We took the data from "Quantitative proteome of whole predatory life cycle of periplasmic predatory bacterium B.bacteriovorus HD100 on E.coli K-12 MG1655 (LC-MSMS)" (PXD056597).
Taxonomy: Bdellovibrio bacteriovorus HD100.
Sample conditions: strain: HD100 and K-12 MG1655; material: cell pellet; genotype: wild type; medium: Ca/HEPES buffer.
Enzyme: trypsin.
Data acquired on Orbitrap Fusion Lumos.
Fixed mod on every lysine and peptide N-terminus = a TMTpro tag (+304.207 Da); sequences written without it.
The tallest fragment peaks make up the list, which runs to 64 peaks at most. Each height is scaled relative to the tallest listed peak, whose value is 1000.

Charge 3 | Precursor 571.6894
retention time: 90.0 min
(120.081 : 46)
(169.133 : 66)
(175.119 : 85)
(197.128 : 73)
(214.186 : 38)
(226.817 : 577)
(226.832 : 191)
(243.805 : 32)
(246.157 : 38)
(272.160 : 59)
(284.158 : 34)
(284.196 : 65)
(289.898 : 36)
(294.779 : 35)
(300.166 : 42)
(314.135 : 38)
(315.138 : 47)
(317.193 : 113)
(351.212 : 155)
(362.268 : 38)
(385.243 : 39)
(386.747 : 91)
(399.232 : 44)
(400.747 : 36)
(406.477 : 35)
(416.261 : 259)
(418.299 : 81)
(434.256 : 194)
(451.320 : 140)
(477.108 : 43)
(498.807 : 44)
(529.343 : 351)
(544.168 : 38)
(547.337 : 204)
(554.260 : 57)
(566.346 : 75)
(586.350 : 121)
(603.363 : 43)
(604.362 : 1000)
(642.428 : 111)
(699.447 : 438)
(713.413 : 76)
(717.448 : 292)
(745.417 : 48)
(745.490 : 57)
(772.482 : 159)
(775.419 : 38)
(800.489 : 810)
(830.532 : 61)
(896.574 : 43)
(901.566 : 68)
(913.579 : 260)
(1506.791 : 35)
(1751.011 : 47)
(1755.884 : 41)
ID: ELGPVLTGLIVAAR (99%)
Modified residues: only the fixed ones; Monoisotopic mass: 1712.0521 Da; Bond coverage: 12 of 13; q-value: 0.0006; Organism: Bdellovibrio bacteriovorus; Measured neutral mass: 1712.046 Da
Peak labels: internal PV-CO (169.133), y1 (175.119), internal PV (197.128), y2 (246.157), internal LTG (272.160), internal GLI (284.196), y3-NH3 (300.166), y3 (317.193), internal LTGL (385.243), y4-NH3 (399.232), y8²⁺ (400.747), y4 (416.261), b1 (434.256), y5 (529.343), b2 (547.337), b3-H2O (586.350), b3 (604.362), y6 (642.428), y7 (699.447), a5 (772.482), b5 (800.489), b6 (913.579)